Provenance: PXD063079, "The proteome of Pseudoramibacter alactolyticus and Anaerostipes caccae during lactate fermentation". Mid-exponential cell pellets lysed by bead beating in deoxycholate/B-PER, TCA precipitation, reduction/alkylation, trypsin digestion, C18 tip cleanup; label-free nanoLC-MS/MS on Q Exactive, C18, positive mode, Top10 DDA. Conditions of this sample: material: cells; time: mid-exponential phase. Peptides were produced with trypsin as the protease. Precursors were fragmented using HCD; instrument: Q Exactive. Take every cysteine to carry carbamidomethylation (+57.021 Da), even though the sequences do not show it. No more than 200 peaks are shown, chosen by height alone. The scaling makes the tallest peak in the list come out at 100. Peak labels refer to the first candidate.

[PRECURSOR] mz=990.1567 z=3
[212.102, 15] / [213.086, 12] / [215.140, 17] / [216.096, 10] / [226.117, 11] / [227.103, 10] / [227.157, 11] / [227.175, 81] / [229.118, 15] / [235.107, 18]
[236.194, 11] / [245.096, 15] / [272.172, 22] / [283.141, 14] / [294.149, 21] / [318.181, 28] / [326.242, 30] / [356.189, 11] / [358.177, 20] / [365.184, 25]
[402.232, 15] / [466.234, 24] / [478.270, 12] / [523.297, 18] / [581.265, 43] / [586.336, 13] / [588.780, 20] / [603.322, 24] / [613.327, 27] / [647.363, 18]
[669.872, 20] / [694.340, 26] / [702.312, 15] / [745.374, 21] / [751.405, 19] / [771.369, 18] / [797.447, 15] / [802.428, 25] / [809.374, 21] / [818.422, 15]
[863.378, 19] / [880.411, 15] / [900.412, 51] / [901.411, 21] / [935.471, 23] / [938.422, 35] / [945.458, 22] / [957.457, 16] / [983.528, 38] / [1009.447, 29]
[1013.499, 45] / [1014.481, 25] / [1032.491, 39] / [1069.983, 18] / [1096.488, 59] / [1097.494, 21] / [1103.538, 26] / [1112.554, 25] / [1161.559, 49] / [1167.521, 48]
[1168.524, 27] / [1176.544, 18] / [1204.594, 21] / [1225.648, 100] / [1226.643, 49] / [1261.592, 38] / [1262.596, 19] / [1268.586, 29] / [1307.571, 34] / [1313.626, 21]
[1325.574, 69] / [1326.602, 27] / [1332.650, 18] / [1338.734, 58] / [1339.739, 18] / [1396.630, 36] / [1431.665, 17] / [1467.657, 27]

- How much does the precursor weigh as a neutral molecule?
  2967.448 Da, which is the difference m/z − 1.00728 multiplied by 3.

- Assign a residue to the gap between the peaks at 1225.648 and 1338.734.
  The observed gap, 113.086, agrees with the residue mass of leucine or isoleucine (L/I), 113.084.

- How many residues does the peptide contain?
  Number of residues: 28.

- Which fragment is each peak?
  227.175 b2, 229.118 int(DI), 235.107 int(YA), 245.096 int(PM[Oxidation]), 294.149 y2, 326.242 b3, 365.184 y3, 466.234 y4, 581.265 y5, 694.340 y6, 745.374 y7-CH4SO, 797.447 b7, 809.374 y7, 938.422 y8, 945.458 y9-CH4SO, 983.528 b9, 1009.447 y9, 1032.491 y10-CH4SO, 1096.488 y10, 1097.494 y10 isotope, 1167.521 y11, 1168.524 y11 isotope, 1225.648 b11, 1226.643 b11 isotope, 1261.592 y13-CH4SO, 1262.596 y13-CH4SO isotope, 1268.586 y12, 1307.571 y13-H2O, 1325.574 y13, 1338.734 b12, 1339.739 b12 isotope, 1396.630 y14, 1467.657 y15

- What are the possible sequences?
  ILVPM[Oxidation]INEGIEIYAAGTASAEDIDTAM[Oxidation]K
Estimated probability: 99%

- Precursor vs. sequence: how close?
  Error +0.9 ppm vs. calculated m/z 990.1558.

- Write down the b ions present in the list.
  b2, b3, b7, b9, b11 and b12.

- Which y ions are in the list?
  y2, y3, y4, y5, y6, y7, y8, y9, y10, y11, y12, y13, y14 and y15.